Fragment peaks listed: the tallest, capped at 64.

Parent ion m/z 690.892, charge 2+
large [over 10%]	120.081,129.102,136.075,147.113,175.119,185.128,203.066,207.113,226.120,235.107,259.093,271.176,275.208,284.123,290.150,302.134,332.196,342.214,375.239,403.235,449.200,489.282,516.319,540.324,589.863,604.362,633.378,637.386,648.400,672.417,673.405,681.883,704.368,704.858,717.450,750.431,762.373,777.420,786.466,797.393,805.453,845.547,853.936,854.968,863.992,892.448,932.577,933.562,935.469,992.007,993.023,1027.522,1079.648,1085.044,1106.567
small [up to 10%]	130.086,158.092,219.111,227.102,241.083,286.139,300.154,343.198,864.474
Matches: {"DSVFSKLDTLKK": "almost certain"}
Modified residues: none; Chemical formula: C62H105N15O20; Bonds covered: 10 of 11; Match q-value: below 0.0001; From protein: Peptidase M16 domain protein (Amuc_0576, B2UPD6); Precursor neutral mass: 1379.769 Da; Order taken from the database: T9-L10
Matched peaks:
mz,ion
147.113,y_1
275.208,y_2
604.362,y_5
717.450,y_6
845.547,y_7
932.577,y_8
1079.648,y_9
540.324,y_9(2+)
589.863,y_10(2+)
633.378,y_11(2+)
203.066,b_2
302.134,b_3
449.200,b_4
777.420,b_7
892.448,b_8
1106.567,b_10
129.102,y_1-18
130.086,y_1-17
284.123,b_3-18
681.883,p-18(2+)
120.081,imm(F)

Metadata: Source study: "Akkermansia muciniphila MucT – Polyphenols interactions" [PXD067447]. Sample species: Akkermansia muciniphila ATCC BAA-835. Sample details: strain: MucT (ATCC BAA-835); material: cells; medium: basal medium; treatment: vehicle control; time: 21 h. Proteins were digested with trypsin. The measurements used Orbitrap Exploris 480 as the mass spectrometer and HCD for fragmentation.